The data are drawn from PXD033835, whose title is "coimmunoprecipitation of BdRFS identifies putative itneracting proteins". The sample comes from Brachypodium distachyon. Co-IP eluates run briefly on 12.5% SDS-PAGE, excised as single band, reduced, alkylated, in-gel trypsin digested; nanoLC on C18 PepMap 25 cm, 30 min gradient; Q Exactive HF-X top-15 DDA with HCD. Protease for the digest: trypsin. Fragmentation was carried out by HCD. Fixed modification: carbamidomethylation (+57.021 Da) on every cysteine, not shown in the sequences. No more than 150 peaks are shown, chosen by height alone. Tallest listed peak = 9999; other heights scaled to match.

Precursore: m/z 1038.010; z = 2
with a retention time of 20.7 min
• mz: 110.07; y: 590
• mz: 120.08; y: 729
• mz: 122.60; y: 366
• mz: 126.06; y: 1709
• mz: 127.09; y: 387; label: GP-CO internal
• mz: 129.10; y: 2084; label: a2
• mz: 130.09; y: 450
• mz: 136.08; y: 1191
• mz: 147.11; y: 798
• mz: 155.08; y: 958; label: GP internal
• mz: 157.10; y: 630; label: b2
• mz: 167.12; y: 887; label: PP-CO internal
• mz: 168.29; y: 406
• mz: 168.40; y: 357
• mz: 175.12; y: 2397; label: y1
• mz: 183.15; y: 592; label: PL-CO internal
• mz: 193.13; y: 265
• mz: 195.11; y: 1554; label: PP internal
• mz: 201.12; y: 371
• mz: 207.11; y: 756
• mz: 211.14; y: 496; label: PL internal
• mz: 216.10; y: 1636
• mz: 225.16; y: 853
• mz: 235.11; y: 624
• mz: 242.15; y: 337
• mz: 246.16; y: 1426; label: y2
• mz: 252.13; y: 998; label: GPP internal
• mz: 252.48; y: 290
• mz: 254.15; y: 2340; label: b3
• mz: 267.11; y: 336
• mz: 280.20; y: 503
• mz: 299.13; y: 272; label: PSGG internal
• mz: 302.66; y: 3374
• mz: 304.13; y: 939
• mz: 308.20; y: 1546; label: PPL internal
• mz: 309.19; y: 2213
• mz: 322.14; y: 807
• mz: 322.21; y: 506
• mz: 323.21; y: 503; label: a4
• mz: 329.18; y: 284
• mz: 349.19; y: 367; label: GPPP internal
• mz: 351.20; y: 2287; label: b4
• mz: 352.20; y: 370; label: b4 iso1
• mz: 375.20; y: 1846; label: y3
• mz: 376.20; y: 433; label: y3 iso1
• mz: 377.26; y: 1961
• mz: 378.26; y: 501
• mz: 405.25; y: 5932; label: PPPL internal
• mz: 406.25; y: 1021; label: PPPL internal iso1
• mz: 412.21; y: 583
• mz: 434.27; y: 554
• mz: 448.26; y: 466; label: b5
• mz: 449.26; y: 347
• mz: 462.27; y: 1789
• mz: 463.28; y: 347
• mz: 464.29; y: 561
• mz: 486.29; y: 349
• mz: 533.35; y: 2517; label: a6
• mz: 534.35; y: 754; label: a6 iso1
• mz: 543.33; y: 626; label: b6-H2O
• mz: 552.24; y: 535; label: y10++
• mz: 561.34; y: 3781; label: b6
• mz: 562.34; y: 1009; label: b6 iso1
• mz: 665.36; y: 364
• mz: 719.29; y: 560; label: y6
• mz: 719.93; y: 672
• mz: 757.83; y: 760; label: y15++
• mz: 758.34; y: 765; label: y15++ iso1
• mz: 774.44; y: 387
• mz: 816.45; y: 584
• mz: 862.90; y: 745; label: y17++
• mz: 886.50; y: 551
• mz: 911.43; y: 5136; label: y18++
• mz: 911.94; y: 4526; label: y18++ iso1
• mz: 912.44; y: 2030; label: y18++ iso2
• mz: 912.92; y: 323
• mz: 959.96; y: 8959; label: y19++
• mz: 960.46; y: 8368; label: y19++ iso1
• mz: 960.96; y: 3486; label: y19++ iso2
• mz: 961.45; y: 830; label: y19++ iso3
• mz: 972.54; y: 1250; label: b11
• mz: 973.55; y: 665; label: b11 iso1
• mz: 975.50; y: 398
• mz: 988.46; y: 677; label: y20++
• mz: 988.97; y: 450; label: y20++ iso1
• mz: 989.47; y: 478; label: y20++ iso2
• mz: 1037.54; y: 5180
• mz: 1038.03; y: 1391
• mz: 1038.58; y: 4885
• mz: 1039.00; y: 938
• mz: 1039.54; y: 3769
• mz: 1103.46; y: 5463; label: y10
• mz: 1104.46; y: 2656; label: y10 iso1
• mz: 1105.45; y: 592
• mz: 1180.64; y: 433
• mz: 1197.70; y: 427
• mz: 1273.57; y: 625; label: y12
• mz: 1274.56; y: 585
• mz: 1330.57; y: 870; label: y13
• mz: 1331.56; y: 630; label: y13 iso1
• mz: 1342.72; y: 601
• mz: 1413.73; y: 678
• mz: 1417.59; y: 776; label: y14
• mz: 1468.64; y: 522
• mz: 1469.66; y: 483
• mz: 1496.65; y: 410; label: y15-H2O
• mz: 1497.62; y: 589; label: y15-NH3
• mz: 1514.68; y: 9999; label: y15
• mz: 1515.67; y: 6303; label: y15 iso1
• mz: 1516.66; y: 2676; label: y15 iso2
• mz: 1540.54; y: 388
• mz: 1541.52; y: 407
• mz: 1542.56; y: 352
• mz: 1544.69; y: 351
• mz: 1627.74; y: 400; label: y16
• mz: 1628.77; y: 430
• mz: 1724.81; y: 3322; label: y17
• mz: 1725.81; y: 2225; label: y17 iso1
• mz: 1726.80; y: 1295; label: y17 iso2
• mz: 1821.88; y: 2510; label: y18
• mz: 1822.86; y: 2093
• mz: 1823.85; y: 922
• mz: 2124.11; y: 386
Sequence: VGPPPLPSGGLPGTENS(fo)DEAR
Assignment confidence: strong
Elemental formula: C88H139N25O33
Calculated mass: 2073.9967 Da
Matched intensity: 68%
Backbone bonds with an ion: 14 of 20
Protein: Uncharacterized protein (BRADI_1g25430v3, A0A2K2DL14)
Measured neutral mass: 2074.005 Da
Stretches of unproven order: G10-L11, P12-E15, N16-D18